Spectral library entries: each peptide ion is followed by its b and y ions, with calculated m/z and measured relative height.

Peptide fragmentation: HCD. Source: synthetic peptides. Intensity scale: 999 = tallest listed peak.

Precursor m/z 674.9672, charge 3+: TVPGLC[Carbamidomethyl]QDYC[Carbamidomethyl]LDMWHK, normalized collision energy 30
147.113	130	y(1)+
201.123	260	b(2)+
284.172	290	y(2)+
301.149	50	y(4)++
358.663	70	y(5)++
415.205	70	y(6)++
470.251	170	y(3)+
495.220	70	y(7)++
576.752	70	y(8)++
601.292	210	y(4)+
698.295	60	y(10)++
716.318	390	y(5)+
778.310	140	y(11)++
829.403	380	y(6)+
834.852	20	y(12)++
863.363	150	y(13)++
911.889	999	y(14)++
989.433	300	y(7)+
1152.496	130	y(8)+
1267.523	110	y(9)+
1395.582	50	y(10)+
1555.613	20	y(11)+

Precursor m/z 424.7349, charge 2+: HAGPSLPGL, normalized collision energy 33
132.102	60	y(1)+
189.123	50	y(2)+
209.103	310	b(2)+
266.125	80	b(3)+
286.176	999	y(3)+
450.210	150	b(5)+
563.294	450	b(6)+
717.368	40	b(8)+

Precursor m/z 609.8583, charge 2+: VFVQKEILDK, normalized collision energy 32
147.113	250	y(1)+
247.144	999	b(2)+
262.140	330	y(2)+
346.213	100	b(3)+
375.224	220	y(3)+
437.256	120	y(7)++
474.271	60	b(4)+
486.790	509	y(8)++
488.308	150	y(4)+
560.324	729	y(9)++
617.350	270	y(5)+
731.409	130	b(6)+
745.445	569	y(6)+
844.493	160	b(7)+
873.504	569	y(7)+
972.572	759	y(8)+
1072.604	50	b(9)+
1119.641	90	y(9)+